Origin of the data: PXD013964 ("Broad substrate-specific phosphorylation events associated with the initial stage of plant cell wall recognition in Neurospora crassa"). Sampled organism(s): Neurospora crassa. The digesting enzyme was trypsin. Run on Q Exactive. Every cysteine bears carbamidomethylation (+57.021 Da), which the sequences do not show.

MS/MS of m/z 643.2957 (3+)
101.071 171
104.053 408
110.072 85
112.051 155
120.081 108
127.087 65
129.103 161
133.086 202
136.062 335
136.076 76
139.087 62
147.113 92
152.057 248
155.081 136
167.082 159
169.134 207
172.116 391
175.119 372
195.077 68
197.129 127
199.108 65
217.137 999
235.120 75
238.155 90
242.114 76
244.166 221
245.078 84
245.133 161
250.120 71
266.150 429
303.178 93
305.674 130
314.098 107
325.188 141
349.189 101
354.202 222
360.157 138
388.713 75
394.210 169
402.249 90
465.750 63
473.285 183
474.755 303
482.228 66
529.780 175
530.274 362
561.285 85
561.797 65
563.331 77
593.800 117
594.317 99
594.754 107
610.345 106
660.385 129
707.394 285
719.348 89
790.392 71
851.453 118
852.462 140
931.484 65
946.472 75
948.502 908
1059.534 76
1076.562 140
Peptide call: MLDES(ph)PVQPGSPHAVQR
Reliability: 0.99
Mods: phosphorylation on S5
Precursor mass error: -0.3 ppm
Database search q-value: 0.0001
Protein: Mitochondrial division protein 1 (mdv1, Q7S8R5)
Neutral mass: 1926.865 Da
Residues whose order the peaks leave open: M1-L2, E4-V7, G10-S11
Peaks accounted for: a2 = 217.137, y9 = 948.502, immonium M = 104.053, y1 = 175.119, y10-NH3²⁺ = 530.274, y9²⁺ = 474.755, y6 = 707.394, y6²⁺ = 354.202, PV-CO internal = 169.134, y4 = 473.285, y10-H2O²⁺ = 529.780, immonium Q = 101.071, b2 = 245.133, PVQ internal = 325.188, y10 = 1076.562, b3 = 360.157, PG internal = 155.081, y5²⁺ = 305.674, PV internal = 197.129, y8 = 851.453, y5 = 610.345, y2 = 303.178, y3 = 402.249, immonium H = 110.072, DE internal = 245.078, y10-NH3 = 1059.534, PGS internal = 242.114, y7-H2O²⁺ = 388.713, PH internal = 235.120, y9-NH3 = 931.484, PG-CO internal = 127.087, y9-H2O²⁺ = 465.750